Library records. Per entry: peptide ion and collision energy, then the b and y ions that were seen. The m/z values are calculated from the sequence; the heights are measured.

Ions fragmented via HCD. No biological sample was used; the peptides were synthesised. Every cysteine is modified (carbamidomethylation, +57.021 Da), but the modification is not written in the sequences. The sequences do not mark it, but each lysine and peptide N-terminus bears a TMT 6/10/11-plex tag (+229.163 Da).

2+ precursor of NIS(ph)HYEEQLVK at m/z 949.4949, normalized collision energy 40
344.213:1000 b(1)+
376.276:930 y(1)+
457.297:270 b(2)+
475.344:340 y(2)+
588.428:170 y(3)+
716.487:150 y(4)+
845.529:90 y(5)+
974.572:130 y(6)+
1137.635:110 y(7)+

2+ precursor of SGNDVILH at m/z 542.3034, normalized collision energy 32
156.077:1000 y(1)+
269.161:360 y(2)+
317.202:10 b(1)+
382.245:30 y(3)+
481.313:30 y(4)+
488.267:10 b(3)+
603.294:400 b(4)+
702.362:550 b(5)+
815.446:660 b(6)+
928.530:400 b(7)+

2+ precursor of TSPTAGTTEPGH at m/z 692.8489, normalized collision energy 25
156.077:300 y(1)+
213.098:40 y(2)+
310.151:1000 y(3)+
331.218:20 b(1)+
418.250:40 b(2)+
439.194:30 y(4)+
540.241:40 y(5)+
687.387:30 b(5)+
845.457:50 b(7)+
946.504:50 b(8)+
967.448:20 y(10)+
1075.547:860 b(9)+
1229.621:130 b(11)+

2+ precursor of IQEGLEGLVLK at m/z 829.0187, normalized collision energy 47
343.254:1000 b(1)+
376.276:850 y(1)+
471.313:650 b(2)+
489.360:480 y(2)+
588.428:200 y(3)+
600.355:420 b(3)+
657.377:580 b(4)+
701.512:40 y(4)+
758.534:110 y(5)+
770.461:240 b(5)+
887.576:50 y(6)+
899.504:230 b(6)+
956.525:430 b(7)+
1057.682:30 y(8)+
1069.609:140 b(8)+
1168.677:50 b(9)+

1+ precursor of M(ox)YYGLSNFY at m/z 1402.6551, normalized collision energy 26
377.206:310 b(1)+
540.269:350 b(2)+
703.332:710 b(3)+
760.354:310 b(4)+
863.393:90 y(7)+
873.438:930 b(5)+
960.470:540 b(6)+
1026.457:160 y(8)+
1074.513:770 b(7)+
1221.581:1000 b(8)+

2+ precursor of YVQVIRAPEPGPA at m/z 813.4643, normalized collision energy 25
187.108:190 y(2)+
244.129:50 y(3)+
341.182:620 y(4)+
393.234:350 b(1)+
492.302:300 b(2)+
530.329:60 b(7)++
567.277:80 y(6)+
620.361:170 b(3)+
638.314:130 y(7)+
643.377:1000 b(9)++
691.903:60 b(10)++
719.429:150 b(4)+
720.414:160 b(11)++
768.940:100 b(12)++
794.416:150 y(8)+
832.513:70 b(5)+
907.500:150 y(9)+
988.614:80 b(6)+
1006.568:110 y(10)+
1059.651:70 b(7)+
1134.627:190 y(11)+
1233.695:180 y(12)+
1285.747:140 b(9)+

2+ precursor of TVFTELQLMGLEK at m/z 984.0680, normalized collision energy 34
331.218:667 b(1)+
376.276:889 y(1)+
430.286:889 b(2)+
505.318:556 y(2)+
577.355:556 b(3)+
618.402:222 y(3)+
675.424:889 y(4)+
678.402:333 b(4)+
806.464:778 y(5)+
807.445:889 b(5)+
919.548:556 y(6)+
920.529:556 b(6)+
1047.607:444 y(7)+
1048.588:1000 b(7)+
1160.691:333 y(8)+
1161.672:667 b(8)+
1289.734:222 y(9)+
1292.712:222 b(9)+
1349.734:111 b(10)+
1390.781:333 y(10)+
1537.850:333 y(11)+
1591.860:111 b(12)+
1636.918:111 y(12)+

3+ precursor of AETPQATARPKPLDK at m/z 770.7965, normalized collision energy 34
301.207:250 b(1)+
376.276:930 y(1)+
430.250:440 b(2)+
491.303:60 y(2)+
531.298:340 b(3)+
691.948:60 y(8)++
701.440:150 y(4)+
742.472:60 y(9)++
777.990:40 y(10)++
805.475:70 b(11)++
827.446:40 b(6)+
842.020:40 y(11)++
890.546:570 y(12)++
910.543:30 b(13)++
928.494:30 b(7)+
941.070:360 y(13)++
968.057:1000 b(14)++
1005.591:180 y(14)++
1155.750:100 y(6)+